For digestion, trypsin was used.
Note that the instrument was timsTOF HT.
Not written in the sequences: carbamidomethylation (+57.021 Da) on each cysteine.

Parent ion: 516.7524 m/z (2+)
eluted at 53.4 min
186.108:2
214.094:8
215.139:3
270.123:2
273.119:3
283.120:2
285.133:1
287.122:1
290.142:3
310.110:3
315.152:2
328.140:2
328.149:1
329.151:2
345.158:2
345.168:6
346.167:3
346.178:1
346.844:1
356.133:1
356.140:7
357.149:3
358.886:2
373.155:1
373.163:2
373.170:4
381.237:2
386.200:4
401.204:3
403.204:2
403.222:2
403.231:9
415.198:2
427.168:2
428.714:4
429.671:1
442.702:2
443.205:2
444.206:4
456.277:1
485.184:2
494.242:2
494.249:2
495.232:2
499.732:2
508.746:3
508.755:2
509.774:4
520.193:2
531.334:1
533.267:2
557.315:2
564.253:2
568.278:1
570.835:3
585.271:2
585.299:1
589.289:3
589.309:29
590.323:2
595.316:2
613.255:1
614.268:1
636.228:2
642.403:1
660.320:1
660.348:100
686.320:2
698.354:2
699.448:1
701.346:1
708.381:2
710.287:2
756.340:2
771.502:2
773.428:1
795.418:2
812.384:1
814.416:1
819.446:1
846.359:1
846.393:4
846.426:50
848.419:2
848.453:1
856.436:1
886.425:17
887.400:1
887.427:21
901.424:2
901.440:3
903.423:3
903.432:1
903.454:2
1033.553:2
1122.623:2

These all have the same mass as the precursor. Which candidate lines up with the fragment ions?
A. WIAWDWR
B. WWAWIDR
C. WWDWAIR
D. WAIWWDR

Choice B, WWAWIDR.

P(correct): 99%
Peak assignments:
660.348 y_5+
846.426 y_6+
589.309 y_4+
403.231 y_3+
345.168 a_2+
386.200 y_3-NH3+
444.206 b_3+
290.142 y_2+
273.119 y_2-NH3+
373.163 b_2+
415.198 y_6-NH3++